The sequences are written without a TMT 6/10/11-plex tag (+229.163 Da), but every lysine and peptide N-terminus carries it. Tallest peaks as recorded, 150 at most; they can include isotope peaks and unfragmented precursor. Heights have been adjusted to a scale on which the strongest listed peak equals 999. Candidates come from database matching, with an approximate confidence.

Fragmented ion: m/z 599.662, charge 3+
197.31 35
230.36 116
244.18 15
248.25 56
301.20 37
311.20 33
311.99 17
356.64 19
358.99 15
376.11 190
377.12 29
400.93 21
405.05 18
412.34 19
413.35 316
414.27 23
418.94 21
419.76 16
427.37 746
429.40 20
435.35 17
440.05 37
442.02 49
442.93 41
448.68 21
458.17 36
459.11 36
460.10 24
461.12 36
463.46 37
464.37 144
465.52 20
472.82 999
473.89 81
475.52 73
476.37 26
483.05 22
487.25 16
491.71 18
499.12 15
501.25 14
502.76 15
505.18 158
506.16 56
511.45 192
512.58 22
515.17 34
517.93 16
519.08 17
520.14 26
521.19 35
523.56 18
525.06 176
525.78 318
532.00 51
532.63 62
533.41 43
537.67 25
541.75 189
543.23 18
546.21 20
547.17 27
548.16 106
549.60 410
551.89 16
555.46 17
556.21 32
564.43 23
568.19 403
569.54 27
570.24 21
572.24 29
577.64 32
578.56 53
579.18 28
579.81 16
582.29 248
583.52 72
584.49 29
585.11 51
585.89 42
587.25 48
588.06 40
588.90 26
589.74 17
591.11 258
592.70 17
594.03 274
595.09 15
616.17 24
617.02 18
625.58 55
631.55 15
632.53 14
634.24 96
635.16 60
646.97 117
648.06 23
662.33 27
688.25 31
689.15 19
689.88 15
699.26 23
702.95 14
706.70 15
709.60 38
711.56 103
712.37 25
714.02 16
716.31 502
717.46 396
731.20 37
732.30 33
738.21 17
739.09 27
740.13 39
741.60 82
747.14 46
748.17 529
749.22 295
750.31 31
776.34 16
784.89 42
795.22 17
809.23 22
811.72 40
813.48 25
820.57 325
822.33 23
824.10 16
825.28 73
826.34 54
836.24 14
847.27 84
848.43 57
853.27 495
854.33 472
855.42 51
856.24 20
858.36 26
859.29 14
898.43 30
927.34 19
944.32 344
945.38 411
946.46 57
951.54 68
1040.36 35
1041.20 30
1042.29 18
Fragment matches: [(376.11, "y1"), (377.12, "y1+i"), (427.37, "b6(2+)"), (472.82, "y6(2+)"), (505.18, "y2"), (506.16, "y2+i"), (520.14, "a3"), (525.78, "b8(2+)"), (541.75, "y7(2+)"), (548.16, "b3"), (582.29, "b9(2+)"), (634.24, "y3"), (646.97, "b10(2+)"), (711.56, "b11(2+)"), (716.31, "b5"), (748.17, "y4"), (749.22, "y4+i"), (847.27, "y5"), (848.43, "y5+i"), (853.27, "b6"), (944.32, "y6")]
Candidate: GNFPAHPVNEEK
P(correct): 0.99
Lower-ranked matches: none
PTMs: only the fixed ones; Explained intensity: 44%; Bond coverage: 8 of 11; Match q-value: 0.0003

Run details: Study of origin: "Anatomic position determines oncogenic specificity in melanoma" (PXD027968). Derived from Homo sapiens. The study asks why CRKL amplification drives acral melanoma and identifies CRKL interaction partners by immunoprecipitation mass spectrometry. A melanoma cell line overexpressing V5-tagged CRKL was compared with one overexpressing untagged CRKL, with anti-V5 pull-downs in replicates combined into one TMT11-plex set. Sample details: strain: WM3918; material: melanoma cells; genotype: CRKL overexpression; extract: anti-V5 immunoprecipitation; multiplexed groups: V5-tagged CRKL bait (6 replicates) and untagged CRKL control (5 replicates). Proteolysis: trypsin. Instrument: Orbitrap Fusion Lumos, CID. Fragment tolerance: 0.5 m/z.